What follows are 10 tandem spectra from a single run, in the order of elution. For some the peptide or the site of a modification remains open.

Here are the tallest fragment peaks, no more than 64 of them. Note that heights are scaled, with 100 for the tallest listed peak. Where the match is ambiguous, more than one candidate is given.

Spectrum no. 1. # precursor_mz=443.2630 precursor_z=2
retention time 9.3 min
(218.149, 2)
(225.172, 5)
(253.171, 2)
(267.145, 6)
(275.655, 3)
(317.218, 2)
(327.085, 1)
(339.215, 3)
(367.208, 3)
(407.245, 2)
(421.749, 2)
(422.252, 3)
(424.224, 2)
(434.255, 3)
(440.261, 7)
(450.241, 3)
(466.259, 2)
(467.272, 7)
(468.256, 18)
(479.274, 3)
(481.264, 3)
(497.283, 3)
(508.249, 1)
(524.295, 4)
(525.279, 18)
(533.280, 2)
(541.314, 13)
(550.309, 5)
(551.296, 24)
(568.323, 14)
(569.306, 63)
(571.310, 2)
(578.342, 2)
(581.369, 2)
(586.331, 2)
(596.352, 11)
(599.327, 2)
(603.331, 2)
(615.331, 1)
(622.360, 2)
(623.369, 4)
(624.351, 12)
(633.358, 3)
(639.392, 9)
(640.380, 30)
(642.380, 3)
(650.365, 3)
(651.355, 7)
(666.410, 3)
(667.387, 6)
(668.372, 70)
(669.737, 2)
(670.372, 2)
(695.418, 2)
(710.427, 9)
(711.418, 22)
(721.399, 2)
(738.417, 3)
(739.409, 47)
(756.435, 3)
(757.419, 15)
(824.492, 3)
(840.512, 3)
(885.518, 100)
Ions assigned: 218.149 y2+ +AK, 317.218 y3+ +V, 367.208 b3+ +RIN[Ammonia-loss], 468.256 b4+ +T, 569.306 b5+ +T, 668.372 b6+ +V, 739.409 b7+ +A, 450.241 b4-H2O+, 551.296 b5-H2O+, 650.365 b6-H2O+, 721.399 b7-H2O+, 339.215 a3+, 440.261 a4+, 640.380 a6+, 711.418 a7+, 434.255 prec-H2O++, 885.518 prec+
First choice: RIN[Ammonia-loss]TTVAK, tentative, 45%

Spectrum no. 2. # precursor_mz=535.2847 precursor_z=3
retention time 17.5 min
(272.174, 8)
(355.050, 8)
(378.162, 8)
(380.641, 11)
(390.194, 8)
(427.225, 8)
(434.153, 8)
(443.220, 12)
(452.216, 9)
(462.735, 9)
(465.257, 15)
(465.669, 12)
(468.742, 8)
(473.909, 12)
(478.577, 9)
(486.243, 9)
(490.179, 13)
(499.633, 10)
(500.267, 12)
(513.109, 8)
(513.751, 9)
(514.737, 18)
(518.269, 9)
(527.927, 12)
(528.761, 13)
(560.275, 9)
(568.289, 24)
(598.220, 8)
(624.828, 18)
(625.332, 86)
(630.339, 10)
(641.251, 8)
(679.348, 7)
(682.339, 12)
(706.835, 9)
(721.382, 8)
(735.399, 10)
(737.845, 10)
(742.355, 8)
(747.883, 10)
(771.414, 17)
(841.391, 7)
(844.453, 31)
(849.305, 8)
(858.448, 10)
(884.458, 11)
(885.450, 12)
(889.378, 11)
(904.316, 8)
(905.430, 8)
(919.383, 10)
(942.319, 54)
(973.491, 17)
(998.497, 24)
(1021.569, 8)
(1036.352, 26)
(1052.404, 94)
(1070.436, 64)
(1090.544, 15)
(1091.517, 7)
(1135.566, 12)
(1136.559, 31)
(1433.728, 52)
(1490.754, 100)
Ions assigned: 272.174 y2+ +PR, 884.458 y6+, 998.497 y7+ +N, 1135.566 y8+ +H, 568.289 y8++, 624.828 y9++ +I, 1433.728 y11+ +AN, 1490.754 y12+ +G, 518.269 y4-H2O+
First choice: IGANIHNYK[Carbamidomethyl]TYPR, fair, 70%

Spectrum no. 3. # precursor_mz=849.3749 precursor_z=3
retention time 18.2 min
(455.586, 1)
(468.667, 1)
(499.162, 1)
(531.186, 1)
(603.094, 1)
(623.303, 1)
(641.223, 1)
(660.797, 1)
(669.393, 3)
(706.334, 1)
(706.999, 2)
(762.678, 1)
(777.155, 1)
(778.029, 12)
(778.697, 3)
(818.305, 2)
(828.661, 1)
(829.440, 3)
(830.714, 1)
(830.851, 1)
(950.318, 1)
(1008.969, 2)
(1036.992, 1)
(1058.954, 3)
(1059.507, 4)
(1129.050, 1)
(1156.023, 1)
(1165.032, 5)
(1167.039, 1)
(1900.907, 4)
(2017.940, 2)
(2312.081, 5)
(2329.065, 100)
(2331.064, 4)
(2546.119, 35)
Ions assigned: 669.393 y7+, 1900.907 y18+, 2329.065 y22+, 1165.032 y22++, 531.186 b5+, 1156.023 y22-H2O++, 2546.119 prec+
First choice: GC[Carbamidomethyl]PDTDGDGIADKDDK[Carbamidomethyl]C[Carbamidomethyl]PTVAGPK, speculative, 15%; GC[Carbamidomethyl]PDTDGDGIADK[Carbamidomethyl]DDKC[Carbamidomethyl]PTVAGPK, speculative, 15%
These differ only in where the modification sits.

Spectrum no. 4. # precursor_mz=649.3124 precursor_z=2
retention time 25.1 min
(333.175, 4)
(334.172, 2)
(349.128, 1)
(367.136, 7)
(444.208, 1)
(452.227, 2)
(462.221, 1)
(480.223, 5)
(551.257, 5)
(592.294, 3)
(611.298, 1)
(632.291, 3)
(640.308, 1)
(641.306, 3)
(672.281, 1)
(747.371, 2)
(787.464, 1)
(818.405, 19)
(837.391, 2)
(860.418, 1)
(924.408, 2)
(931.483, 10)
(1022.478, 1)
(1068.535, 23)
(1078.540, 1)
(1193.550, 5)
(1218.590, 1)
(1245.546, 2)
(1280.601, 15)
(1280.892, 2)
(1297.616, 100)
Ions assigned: 333.175 y3+ +GEK, 462.221 y4+ +E, 747.371 y6+ +VW, 818.405 y7+ +A, 931.483 y8+ +I, 1068.535 y9+ +H, 592.294 y10++ +D, 367.136 b3+ +NDH, 480.223 b4+ +I, 551.257 b5+ +A, 1022.478 b9+, 444.208 y4-H2O+, 349.128 b3-H2O+, 452.227 a4+, 640.308 prec-H2O++, 1297.616 prec+
First choice: NDHIAVWEGEK, firm, 99%
Backbone bonds with an ion: 8 of 10

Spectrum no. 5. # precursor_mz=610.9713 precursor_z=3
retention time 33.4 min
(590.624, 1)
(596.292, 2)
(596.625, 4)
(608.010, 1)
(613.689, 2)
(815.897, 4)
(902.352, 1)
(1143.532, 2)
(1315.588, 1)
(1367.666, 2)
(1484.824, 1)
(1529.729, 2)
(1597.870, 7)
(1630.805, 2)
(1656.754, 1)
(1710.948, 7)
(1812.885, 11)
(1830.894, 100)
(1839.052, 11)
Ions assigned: 1529.729 y13+, 1630.805 y14+ +T, 815.897 y14++, 902.352 b8+, 1143.532 b10+ +LK, 1315.588 b12+ +GD, 1656.754 b15+ +ELV, 1830.894 prec+
First choice: SLTYAAQELKGDELVR with a calcium ion in place of two protons (+37.947 Da) (unlocalised), tentative, 40%

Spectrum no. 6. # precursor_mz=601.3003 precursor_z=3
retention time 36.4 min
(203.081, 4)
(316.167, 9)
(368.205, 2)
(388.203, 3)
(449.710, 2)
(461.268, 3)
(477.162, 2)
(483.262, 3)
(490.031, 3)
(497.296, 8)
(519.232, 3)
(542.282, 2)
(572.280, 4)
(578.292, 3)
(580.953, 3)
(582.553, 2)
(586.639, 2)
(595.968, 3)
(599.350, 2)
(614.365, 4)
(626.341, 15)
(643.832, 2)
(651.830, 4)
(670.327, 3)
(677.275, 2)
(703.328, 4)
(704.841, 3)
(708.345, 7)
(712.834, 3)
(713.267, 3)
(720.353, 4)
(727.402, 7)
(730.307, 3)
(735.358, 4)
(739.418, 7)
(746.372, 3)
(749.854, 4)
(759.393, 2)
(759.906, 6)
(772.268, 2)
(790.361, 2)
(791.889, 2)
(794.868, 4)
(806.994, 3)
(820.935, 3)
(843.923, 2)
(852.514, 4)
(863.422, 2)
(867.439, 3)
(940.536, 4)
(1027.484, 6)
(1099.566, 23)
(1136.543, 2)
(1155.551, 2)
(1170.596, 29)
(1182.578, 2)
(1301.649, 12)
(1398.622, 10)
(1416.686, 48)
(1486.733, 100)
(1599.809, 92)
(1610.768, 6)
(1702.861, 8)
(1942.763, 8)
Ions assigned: 497.296 y3+ +H[Carbamidomethyl]KR, 626.341 y4+ +E, 739.418 y5+ +I, 852.514 y6+ +L, 1099.566 y8+ +C[Carbamidomethyl]S, 1170.596 y9+ +A, 1301.649 y10+ +M, 708.345 y11++ +N, 1486.733 y12+ +A, 1599.809 y13+ +L, 203.081 b2+ +AM, 316.167 b3+ +L, 703.328 b7+, 461.268 y7-H2O++, 735.358 y12-NH3++, 791.889 y13-NH3++, 1610.768 b14-NH3+, 477.162 int(NMAC[Carbamidomethyl])
First choice: AMLANMAC[Carbamidomethyl]SLIEH[Carbamidomethyl]KR, speculative, 35%; AMLANMAC[Carbamidomethyl]SLIEHK[Carbamidomethyl]R, speculative, 35%
These differ only in where the modification sits.

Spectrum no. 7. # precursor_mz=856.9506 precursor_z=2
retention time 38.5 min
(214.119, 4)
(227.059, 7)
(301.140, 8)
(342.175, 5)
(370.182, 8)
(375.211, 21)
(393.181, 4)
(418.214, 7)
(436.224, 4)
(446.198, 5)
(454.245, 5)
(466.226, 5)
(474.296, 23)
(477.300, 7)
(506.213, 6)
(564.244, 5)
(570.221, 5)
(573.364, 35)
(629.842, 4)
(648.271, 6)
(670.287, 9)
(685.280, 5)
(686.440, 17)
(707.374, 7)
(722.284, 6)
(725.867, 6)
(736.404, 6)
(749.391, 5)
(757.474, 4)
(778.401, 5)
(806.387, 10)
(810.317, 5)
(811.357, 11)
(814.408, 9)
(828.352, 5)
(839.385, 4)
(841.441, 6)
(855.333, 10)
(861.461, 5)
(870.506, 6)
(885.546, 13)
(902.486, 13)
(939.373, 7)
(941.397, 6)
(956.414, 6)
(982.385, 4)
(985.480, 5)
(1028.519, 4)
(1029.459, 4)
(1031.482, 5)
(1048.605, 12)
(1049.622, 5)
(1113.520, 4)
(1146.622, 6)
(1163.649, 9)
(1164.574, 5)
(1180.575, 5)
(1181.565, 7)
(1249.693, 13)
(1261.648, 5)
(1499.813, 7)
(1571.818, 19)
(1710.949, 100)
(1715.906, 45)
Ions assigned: 474.296 y4+, 573.364 y5+ +V, 686.440 y6+ +I, 757.474 y7+ +A, 885.546 y8+ +Q, 1048.605 y9+ +Y, 1249.693 y11+ +SN, 214.119 b3+ +AAA, 828.352 b8+, 956.414 b9+ +Q, 446.198 b5-H2O+, 648.271 b7-NH3+, 939.373 b9-NH3+, 393.181 int(AASY)
First choice: AAASYSNYQAIVVLDK, firm, 99%
Backbone bonds with an ion: 8 of 15

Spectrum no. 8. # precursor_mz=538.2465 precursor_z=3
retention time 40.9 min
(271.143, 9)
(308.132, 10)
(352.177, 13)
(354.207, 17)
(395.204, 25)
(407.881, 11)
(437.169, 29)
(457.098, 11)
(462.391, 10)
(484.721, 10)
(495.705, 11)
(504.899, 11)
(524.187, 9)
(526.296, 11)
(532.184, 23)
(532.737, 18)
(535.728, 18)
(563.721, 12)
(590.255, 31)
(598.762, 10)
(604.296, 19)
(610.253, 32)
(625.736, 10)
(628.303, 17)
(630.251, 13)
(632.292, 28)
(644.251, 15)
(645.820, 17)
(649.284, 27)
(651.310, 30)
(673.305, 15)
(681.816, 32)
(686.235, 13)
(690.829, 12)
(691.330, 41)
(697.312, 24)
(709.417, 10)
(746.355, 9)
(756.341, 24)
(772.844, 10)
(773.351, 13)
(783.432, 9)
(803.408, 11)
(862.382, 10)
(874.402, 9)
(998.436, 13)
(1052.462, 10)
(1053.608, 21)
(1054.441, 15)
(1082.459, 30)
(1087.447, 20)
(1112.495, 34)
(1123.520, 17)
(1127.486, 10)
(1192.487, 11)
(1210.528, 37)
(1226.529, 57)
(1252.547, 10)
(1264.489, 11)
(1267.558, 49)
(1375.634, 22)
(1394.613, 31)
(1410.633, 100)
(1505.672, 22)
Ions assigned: 437.169 y3+ +E[Cation:Al]HK, 1112.495 y9+, 1226.529 y10+ +N, 649.284 y11++ +A, 1410.633 y12+ +L, 632.292 b6+, 697.312 y12-NH3++, 604.296 a6+
First choice: AMLANMAC[Carbamidomethyl]SLIEHK with an aluminium ion in place of three protons (+23.958 Da) (unlocalised), speculative, 35%

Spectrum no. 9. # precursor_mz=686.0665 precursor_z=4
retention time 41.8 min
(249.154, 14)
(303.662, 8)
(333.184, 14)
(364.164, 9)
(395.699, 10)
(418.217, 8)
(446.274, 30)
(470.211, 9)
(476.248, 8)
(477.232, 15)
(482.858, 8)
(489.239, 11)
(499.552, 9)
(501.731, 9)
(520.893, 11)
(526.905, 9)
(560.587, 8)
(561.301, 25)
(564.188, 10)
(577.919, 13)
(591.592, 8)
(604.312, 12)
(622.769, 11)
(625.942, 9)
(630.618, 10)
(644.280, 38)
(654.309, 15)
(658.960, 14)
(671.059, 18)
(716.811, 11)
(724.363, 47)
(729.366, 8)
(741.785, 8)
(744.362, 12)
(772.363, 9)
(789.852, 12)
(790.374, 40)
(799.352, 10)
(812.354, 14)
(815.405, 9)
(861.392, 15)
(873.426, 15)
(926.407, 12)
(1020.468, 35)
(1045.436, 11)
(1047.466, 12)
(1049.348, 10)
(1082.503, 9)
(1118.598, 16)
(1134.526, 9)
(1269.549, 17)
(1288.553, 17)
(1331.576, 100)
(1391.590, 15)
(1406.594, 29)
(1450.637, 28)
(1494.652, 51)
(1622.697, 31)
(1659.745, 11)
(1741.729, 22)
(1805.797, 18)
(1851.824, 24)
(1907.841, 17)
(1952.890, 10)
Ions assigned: -
First choice: none found

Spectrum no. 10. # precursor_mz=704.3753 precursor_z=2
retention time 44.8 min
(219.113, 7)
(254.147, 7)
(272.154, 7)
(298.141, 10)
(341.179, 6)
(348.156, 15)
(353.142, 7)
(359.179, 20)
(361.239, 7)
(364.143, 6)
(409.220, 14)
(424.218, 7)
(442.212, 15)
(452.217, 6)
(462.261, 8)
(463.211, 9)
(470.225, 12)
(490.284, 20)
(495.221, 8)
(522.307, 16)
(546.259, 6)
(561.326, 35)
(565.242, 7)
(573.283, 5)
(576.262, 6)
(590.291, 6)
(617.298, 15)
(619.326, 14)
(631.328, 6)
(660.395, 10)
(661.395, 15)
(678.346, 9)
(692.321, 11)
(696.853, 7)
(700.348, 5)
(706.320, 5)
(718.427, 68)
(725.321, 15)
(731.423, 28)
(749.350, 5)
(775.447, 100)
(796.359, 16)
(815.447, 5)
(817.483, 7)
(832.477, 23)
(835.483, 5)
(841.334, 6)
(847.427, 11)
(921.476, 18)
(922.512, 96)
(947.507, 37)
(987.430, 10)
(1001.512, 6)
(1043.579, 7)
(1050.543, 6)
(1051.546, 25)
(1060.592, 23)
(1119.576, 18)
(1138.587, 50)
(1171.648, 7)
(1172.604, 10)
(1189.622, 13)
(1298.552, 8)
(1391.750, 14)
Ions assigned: 361.239 y3+ +LTK, 490.284 y4+ +E, 561.326 y5+ +A, 660.395 y6+ +V, 731.423 y7+ +A, 832.477 y8+ +T, 947.507 y9+ +D, 1060.592 y10+ +L, 1189.622 y11+ +E, 219.113 b2+ +FA, 348.156 b3+ +E, 576.262 b5+ +LD, 847.427 b8+ +TAV, 815.447 y8-NH3+, 1043.579 y10-NH3+, 1172.604 y11-NH3+
First choice: FAELDTAVAELTK, firm, 99%
Backbone bonds with an ion: 9 of 12

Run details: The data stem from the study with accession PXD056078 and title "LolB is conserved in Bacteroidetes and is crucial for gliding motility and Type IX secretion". The sample was sourced from Flavobacterium johnsoniae. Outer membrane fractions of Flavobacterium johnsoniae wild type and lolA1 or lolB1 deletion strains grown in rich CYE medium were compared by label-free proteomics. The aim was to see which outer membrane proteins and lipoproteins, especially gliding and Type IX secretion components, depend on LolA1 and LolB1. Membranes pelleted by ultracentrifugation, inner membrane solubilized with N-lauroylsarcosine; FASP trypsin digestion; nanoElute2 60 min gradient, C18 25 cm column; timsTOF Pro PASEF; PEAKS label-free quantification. Digested with trypsin. Spectra from timsTOF Pro.